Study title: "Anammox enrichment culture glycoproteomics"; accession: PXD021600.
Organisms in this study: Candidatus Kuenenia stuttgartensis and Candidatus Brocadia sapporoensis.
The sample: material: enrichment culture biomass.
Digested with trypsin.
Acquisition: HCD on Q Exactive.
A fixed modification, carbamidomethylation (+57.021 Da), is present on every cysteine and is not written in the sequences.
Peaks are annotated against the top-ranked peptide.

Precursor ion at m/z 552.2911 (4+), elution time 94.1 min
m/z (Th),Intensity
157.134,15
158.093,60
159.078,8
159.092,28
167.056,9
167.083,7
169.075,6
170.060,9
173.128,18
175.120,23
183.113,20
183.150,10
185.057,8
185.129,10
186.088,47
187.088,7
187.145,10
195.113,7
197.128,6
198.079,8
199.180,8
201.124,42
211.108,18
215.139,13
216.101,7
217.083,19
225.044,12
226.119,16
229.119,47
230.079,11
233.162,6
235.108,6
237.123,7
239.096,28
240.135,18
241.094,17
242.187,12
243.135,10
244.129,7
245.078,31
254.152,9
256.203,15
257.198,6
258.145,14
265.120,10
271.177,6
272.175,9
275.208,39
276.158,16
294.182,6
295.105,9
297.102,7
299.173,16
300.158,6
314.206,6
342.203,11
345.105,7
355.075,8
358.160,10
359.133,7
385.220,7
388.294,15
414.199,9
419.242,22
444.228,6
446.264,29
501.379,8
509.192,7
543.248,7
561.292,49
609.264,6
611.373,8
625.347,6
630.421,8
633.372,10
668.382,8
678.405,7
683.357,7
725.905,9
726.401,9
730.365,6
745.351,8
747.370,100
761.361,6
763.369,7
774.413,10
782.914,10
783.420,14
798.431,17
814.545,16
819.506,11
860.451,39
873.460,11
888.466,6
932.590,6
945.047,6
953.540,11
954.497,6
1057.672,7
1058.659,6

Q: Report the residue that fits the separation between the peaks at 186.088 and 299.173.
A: The difference is 113.085, which corresponds to leucine or isoleucine (L/I), residue mass 113.084.

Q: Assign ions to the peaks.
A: 275.21 [y2], 388.29 [y3], 501.38 [y4], 630.42 [y5], 814.55 [y7], 1057.67 [y9], 668.38 [y11^2+], 725.91 [y12^2+], 782.91 [y13^2+], 954.50 [y16^2+], 186.09 [b2], 299.17 [b3], 414.20 [b4], 543.25 [b5], 257.20 [y2-18], 774.41 [y13-17^2+], 888.47 [y15-17^2+], 158.09 [a2], 271.18 [a3], 300.16 [internal ALD], 345.11 [internal NDD], 358.16 [internal LDE], 726.40 [y12^2+ iso1], 783.42 [y13^2+ iso1]

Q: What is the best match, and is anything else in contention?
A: NALDEVNDDYDKALEIIKK - 99%

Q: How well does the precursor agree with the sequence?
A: The calculated m/z comes out at 552.2864, for an error of +8.5 ppm.

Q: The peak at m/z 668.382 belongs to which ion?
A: The ion y11^2+ gives the peak at m/z 668.382; it corresponds to the last 11 residues (DYDKALEIIKK), charge 2+.

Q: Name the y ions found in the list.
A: y2, y3, y4, y5, y7, y9, y11, y12, y13 and y16.